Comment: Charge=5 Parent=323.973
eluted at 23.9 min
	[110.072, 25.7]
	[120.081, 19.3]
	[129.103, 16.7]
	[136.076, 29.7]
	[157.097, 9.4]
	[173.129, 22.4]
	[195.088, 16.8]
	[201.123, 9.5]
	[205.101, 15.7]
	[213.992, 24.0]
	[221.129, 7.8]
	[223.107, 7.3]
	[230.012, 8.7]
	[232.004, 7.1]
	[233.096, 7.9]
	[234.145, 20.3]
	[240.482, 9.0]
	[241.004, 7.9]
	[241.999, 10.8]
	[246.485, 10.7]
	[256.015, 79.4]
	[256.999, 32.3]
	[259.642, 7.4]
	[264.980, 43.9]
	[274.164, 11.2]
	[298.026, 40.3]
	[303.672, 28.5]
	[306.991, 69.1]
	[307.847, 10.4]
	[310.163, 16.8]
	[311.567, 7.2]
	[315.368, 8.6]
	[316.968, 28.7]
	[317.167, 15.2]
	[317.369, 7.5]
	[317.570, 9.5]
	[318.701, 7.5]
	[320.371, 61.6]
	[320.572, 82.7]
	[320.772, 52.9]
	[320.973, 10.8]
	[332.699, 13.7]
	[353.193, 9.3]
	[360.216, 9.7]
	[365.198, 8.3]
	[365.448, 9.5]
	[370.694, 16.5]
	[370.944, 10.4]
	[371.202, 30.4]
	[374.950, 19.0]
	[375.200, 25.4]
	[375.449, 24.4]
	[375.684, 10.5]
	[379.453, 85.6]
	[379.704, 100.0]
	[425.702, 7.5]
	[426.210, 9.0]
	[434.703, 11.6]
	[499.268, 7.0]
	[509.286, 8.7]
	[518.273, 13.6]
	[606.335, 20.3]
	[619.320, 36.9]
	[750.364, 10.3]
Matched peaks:
ion	m/z
prec-NH3^5	320.572
prec-H2O^5	320.371
prec-NH3^5 isotope	320.772
y5	619.320
y3	371.202
imm. H	110.072
y2	234.145
imm. F	120.081
y5++	310.163
y1-H2O	129.103
y4	518.273
prec-NH3^5 2nd isotope	320.973
y6++	375.684
y6	750.364
y3-H2O	353.193
y7++	426.210
y4++	259.642
b9++	499.268
Peptide matches:
* TGHKNKVTMTFHSK, high
Elemental formula: C70H114N22O20S | Intensity explained: 31% | Source protein: Cysteine dioxygenase type 1 (CDO1, Q16878) | Organism: Homo sapiens | Observed mass: 1614.829 Da | Order not shown by the fragments: T1-V7, S13-K14

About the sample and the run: Origin (species): Homo sapiens. Protein cleavage by trypsin. Fragmentation was carried out by HCD.